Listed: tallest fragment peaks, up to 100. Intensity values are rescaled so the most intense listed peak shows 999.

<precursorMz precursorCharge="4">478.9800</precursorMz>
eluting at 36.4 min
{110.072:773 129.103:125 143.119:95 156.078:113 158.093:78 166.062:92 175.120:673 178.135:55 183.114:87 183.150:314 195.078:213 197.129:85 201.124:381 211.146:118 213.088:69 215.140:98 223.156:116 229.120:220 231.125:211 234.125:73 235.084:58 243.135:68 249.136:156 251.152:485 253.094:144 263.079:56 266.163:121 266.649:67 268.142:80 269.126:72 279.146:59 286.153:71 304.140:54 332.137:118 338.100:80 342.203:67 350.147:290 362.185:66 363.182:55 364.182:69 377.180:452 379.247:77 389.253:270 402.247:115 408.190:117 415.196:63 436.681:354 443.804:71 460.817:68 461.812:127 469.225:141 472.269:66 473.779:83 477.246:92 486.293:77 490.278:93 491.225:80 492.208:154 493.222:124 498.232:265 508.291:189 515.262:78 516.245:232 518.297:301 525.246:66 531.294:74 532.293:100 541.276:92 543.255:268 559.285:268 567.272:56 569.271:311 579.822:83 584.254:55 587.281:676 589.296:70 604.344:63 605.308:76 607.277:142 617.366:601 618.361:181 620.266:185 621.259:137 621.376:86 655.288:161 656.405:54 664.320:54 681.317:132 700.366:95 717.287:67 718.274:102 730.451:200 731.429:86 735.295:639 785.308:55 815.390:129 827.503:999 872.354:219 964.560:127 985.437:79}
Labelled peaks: immonium H 110.072; b5+ 587.281; y1+ 175.120; y6+ 735.295; y3+ 377.180; y7++ 436.681; b5-H2O+ 569.271; y14+++ 543.255; a5+ 559.285; b4-H2O+ 498.232; b4+ 516.245; y7+ 872.354; y4+ 492.208; y10++ 607.277; b7+ 815.390; y8++ 493.222; y6-NH3+ 718.274; b6+ 700.366; b2-H2O+ 268.142; y8+ 985.437; y1-NH3+ 158.093; b2-NH3+ 269.126; b2+ 286.153; int LDI 342.203; y6-H2O+ 717.287; b3+ 415.196
Proposed peptide: ERETALDILHNEN(deam)SDR
Confidence in the match: 55%
Other contenders: ERETALDILHN(deam)ENSDR [40%]
From protein: Merlin (NF2, P35240) | Residues: 553-568 | Organism: Homo sapiens | Neutral mass: 1911.891 Da

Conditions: Organism: Homo sapiens. The peptides come from proteins digested with trypsin. Frag. method: HCD.